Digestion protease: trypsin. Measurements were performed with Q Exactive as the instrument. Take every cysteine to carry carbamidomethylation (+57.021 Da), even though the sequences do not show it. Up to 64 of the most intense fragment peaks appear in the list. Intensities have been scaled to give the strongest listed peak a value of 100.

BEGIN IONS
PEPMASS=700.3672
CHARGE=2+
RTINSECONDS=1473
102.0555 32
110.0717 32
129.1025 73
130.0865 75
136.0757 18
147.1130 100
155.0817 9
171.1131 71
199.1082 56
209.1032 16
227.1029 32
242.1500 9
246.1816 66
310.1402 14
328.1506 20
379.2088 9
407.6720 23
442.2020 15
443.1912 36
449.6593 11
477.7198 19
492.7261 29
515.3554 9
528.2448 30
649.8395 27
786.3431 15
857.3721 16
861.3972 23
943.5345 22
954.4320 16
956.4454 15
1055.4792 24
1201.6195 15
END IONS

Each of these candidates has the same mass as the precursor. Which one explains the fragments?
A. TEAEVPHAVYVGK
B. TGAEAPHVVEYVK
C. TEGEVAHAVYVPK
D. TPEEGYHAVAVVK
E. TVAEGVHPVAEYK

TPEEGYHAVAVVK, candidate D.

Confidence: near certain
Peak annotations:
* 102.0555 = E immonium
* 110.0717 = H immonium
* 129.1025 = y(1)-H2O
* 130.0865 = y(1)-NH3
* 136.0757 = Y immonium
* 147.1130 = y(1)
* 171.1131 = a(2)
* 199.1082 = b(2)
* 209.1032 = int HA
* 227.1029 = int PE
* 242.1500 = int AVA
* 246.1816 = y(2)
* 310.1402 = b(3)-H2O
* 328.1506 = b(3)
* 379.2088 = int HAVA
* 407.6720 = b(7)++
* 443.1912 = b(8)++
* 492.7261 = b(9)++
* 515.3554 = y(5)
* 528.2448 = b(10)++
* 649.8395 = y(12)++
* 943.5345 = y(9)
* 1055.4792 = b(10)
* 1201.6195 = y(11)